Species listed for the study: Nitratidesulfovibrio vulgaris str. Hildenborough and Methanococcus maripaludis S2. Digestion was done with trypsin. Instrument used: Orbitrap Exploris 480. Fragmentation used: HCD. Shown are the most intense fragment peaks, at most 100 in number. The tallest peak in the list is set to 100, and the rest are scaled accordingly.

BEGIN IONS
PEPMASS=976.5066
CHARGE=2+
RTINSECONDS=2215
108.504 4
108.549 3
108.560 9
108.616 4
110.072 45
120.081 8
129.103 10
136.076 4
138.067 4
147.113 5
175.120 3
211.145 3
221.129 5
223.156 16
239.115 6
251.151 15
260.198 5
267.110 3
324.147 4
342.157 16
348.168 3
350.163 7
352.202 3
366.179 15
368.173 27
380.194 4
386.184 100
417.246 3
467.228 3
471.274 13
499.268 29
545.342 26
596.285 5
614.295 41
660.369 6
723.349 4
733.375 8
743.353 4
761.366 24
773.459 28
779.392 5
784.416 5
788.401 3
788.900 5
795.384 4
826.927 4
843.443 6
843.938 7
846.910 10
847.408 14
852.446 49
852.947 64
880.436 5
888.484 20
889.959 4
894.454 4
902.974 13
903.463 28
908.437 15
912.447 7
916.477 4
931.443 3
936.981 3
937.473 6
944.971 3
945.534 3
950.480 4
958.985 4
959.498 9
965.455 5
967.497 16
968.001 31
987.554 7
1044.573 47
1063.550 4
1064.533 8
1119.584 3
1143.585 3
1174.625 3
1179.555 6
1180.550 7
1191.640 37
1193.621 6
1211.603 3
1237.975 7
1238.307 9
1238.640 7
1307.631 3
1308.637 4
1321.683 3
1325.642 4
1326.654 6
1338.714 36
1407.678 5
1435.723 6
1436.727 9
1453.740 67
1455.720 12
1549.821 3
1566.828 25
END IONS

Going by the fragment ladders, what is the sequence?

Neutral precursor mass: 1950.999 Da, from m/z 976.5066 at charge 2+.

Reading the y ions from the C-terminus, with water plus a proton (19.018) as the start:
y1 147.113: +128.095 = K
y2 260.198: +113.085 = L/I
y4 545.342: +285.144 = a gap, perhaps E + R, or V + W
y5 660.369: +115.027 = D
y6 773.459: +113.090 = L/I
y7 888.484: +115.025 = D
y8 987.554: +99.070 = V
y9 1044.573: +57.019 = G
y10 1191.640: +147.067 = F
y11 1338.714: +147.074 = F
y12 1453.740: +115.026 = D
y13 1566.828: +113.088 = L/I
Subtracting the last y ion from MH+: 385.18 = an unread stretch

We read the b series from the N-terminus, starting from a proton (1.007):
b 386.184: +385.177 = an unread stretch
b 499.268: +113.084 = L/I
b 614.295: +115.027 = D
b 761.366: +147.071 = F
b 908.437: +147.071 = F
b 965.455: +57.018 = G
b 1064.533: +99.078 = V
b 1179.555: +115.022 = D
b 1407.678: +228.123 = a gap, perhaps D + L/I, or E + V

Result: [385.177]LDFFGVDLD[285.144]LK, incomplete where a mass is shown. I and L are not distinguished.

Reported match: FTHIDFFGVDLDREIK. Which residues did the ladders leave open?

The gap of 385.177 is FTH, calculated 385.175.
The gap of 285.144 is RE, calculated 285.144.
Total: 1950.984 Da calculated, 1950.999 Da from the precursor.

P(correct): 99%
Interpreted peaks: b(3) (386.184), y(12) (1453.740), y(14)(2+) isotope (852.947), y(14)(2+) (852.446), y(9) (1044.573), imm H (110.072), b(5) (614.295), y(10) (1191.640), y(11) (1338.714), prec-17(2+) (968.001), b(4) (499.268), y(6) (773.459), b(15)(2+) (903.463), b(3)-18 (368.173), y(4) (545.342), y(13) (1566.828), b(6) (761.366), y(7) (888.484), prec-18(2+) (967.497), internal HI-28 (223.156), b(7) (908.437), internal HID (366.179), internal HI (251.151), b(14)(2+) isotope (847.408), a(4) (471.274), y(15)(2+) (902.974), y(1)-18 (129.103), b(14)(2+) (846.910), y(12)-17 (1436.727), b(9) (1064.533), a(6) (733.375), imm F (120.081), y(14)-17(2+) (843.938), y(8) (987.554), b(10) isotope (1180.550), internal TH (239.115), y(5) (660.369), b(10) (1179.555), y(12)-18 (1435.723), y(14)-18(2+) (843.443), a(7) (880.436), b(8) (965.455), y(1) (147.113), y(2) (260.198), a(2) (221.129), b(5)-18 (596.285), b(12) (1407.678), b(15)-18(2+) (894.454), b(6)-18 (743.353), y(11)-17 (1321.683), internal THID (467.228), y(10)-17 (1174.625), internal THI (352.202)